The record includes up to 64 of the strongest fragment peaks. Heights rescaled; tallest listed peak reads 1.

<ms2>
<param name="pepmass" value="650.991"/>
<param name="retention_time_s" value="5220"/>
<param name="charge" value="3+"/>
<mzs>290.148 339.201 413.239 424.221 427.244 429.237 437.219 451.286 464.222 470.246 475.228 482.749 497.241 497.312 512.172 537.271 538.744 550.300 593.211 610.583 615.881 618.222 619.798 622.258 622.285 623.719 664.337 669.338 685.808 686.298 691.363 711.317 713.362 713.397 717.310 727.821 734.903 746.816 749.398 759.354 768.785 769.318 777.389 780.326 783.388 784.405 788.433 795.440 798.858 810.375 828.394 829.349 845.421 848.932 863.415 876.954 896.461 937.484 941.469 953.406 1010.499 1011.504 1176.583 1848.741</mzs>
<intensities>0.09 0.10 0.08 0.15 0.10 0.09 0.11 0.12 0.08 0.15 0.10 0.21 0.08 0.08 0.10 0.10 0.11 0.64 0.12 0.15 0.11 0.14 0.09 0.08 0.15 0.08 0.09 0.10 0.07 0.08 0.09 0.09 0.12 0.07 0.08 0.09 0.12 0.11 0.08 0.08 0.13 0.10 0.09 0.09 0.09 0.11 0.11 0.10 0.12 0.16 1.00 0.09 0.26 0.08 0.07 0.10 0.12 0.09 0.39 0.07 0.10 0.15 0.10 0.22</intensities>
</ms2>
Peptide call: KIENYQSFIDYLFDR
How sure: 99%
Modified residues: none; Bond coverage: 7 of 14; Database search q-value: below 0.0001
Interpreted peaks:
y2 290.148
internal YLF 424.221
y3 437.219
b8-17(2+) 497.241
y4 550.300
b10(2+) 619.798
y5 713.362
b6-17 759.354
y6-18 810.375
y6 828.394
b7-18 845.421
b7 863.415
y7 941.469
b8 1010.499

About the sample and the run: The origin of the sample is Adineta vaga. Bdelloid rotifer Adineta vaga was exposed to X-ray radiation and its soluble proteome was compared with non-irradiated animals at several times after irradiation. The aim was to find proteins induced by ionizing radiation, such as a horizontally acquired DNA ligase. Sample details: material: whole animal soluble protein extract. Cleavage enzyme: trypsin. Measured on timsTOF Pro.